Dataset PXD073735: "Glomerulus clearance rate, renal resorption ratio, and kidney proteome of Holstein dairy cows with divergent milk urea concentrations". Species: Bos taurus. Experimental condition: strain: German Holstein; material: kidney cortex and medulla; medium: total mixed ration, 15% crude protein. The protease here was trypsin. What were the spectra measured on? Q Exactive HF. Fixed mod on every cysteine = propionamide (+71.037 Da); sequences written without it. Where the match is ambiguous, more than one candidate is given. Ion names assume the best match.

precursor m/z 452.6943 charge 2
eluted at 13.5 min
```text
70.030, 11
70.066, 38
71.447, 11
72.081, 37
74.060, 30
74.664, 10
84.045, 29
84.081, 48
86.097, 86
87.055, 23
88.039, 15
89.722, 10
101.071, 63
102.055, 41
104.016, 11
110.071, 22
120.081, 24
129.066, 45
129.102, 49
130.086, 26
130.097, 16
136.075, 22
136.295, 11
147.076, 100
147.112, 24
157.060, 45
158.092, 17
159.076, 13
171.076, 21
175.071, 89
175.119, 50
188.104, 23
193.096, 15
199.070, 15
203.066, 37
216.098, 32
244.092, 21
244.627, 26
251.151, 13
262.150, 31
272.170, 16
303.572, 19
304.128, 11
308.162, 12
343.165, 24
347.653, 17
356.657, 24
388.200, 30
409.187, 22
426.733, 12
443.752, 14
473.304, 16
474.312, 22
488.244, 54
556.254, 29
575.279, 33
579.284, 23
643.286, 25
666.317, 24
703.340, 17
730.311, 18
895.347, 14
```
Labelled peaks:
mz,ion
120.081,Imm-F
147.076,a2
157.060,b2-H2O
158.092,y1-NH3
175.071,b2
175.119,y1
244.092,b3-H2O
262.150,y2
356.657,y6-H2O++
409.187,y3
556.254,y4
579.284,y5-CH4SO
643.286,y5
666.317,y6-CH4SO
730.311,y6
Interpretation: SSSSFM(ox)SR [99%]
Modifications: oxidation on M6 | Formula: C35H57N11O15S | Theoretical neutral mass: 903.3756 Da | Error: -1.8 ppm | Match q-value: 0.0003 | From protein: Extended synaptotagmin-1 (ESYT1, A0AAF6DMB5) | Protein's organism: Bos taurus | Neutral mass: 903.374 Da | Stretches of unproven order: none